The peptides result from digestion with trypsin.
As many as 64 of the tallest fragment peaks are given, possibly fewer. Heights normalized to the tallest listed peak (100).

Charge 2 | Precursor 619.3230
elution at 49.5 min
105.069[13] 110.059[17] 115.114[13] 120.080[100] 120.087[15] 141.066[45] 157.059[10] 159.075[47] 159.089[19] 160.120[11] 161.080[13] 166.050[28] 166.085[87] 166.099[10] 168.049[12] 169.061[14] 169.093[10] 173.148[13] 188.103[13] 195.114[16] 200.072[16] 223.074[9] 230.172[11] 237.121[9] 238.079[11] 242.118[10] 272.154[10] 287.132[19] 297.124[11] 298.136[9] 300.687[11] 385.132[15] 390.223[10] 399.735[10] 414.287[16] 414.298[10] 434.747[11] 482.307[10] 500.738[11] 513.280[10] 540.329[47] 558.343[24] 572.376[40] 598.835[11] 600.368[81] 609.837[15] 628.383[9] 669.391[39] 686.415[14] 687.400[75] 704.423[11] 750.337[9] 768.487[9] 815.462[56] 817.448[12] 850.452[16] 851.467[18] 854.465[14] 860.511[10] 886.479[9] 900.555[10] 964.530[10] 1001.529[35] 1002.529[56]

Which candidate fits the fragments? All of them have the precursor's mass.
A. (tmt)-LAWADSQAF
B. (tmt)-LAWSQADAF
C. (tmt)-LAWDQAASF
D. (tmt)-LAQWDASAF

B; (tmt)-LAWSQADAF. The matched b and y ions number 5 for A, 7 for B, 3 for C and 4 for D.

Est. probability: 99%
Assignments:
| m/z | ion |
|---|---|
| 120.080 | imm(F) |
| 159.089 | imm(W) |
| 166.085 | y1 |
| 237.121 | y2 |
| 287.132 | internal SQA |
| 414.287 | b2 |
| 572.376 | a3 |
| 600.368 | b3 |
| 669.391 | b4-H2O |
| 687.400 | b4 |
| 815.462 | b5 |
| 886.479 | b6 |
| 1001.529 | b7 |